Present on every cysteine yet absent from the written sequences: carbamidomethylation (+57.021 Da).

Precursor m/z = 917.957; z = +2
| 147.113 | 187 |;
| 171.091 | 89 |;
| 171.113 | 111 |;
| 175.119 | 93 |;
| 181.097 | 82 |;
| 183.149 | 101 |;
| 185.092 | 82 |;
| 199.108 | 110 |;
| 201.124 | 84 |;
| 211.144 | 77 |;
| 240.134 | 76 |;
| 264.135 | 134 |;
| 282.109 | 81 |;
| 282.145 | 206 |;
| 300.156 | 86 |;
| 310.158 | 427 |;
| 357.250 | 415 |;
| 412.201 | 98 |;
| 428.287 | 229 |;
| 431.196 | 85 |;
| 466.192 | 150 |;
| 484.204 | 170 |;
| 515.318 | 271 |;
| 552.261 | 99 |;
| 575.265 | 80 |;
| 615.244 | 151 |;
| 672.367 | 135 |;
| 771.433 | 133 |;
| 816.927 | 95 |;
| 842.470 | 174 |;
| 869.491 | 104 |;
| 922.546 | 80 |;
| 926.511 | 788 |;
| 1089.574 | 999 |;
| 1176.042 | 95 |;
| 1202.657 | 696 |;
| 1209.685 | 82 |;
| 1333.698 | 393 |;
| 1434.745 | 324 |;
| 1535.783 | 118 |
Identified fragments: 147.113 = y1+; 357.250 = y3+; 428.287 = y4+; 515.318 = y5+; 869.491 = y6+; 926.511 = y7+; 1089.574 = y8+; 1202.657 = y9+; 1333.698 = y10+; 1434.745 = y11+; 1535.783 = y12+; 816.927 = y13++; 282.109 = b3-H2O+; 484.204 = b5-H2O+; 615.244 = b6-H2O+; 171.113 = int(PT-CO); 181.097 = int(PT-H2O); 183.149 = int(PI-CO); 185.092 = int(SP); 199.108 = int(PT); 211.144 = int(PI); 282.145 = int(PTT-H2O); 300.156 = int(PTT); 412.201 = int(GK(+226.08)); 431.196 = int(PTTM); 575.265 = int(YGK(+226.08))
Candidates:
1) DSPTTMLYGK(+226.08)SAPIK | strong
Modified residues: biotinylation on K10
Theoretical neutral mass: 1833.9005 Da
Intensity explained: 77%
Protein: RE73736p (spoon, Q7KVW1)
Species: Drosophila melanogaster
Order not shown by the fragments: D1-S2, P13-I14

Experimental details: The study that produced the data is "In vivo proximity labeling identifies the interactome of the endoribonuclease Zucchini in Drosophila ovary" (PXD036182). The biological material was derived from Drosophila melanogaster. Experimental condition: material: ovary; genotype: transgenic Zucchini-TurboID; treatment: bait: Zucchini-TurboID; extract: streptavidin-enriched biotinylated peptides. Digestion of the proteins employed trypsin. Tandem mass spectra were obtained on Orbitrap Eclipse by means of HCD fragmentation.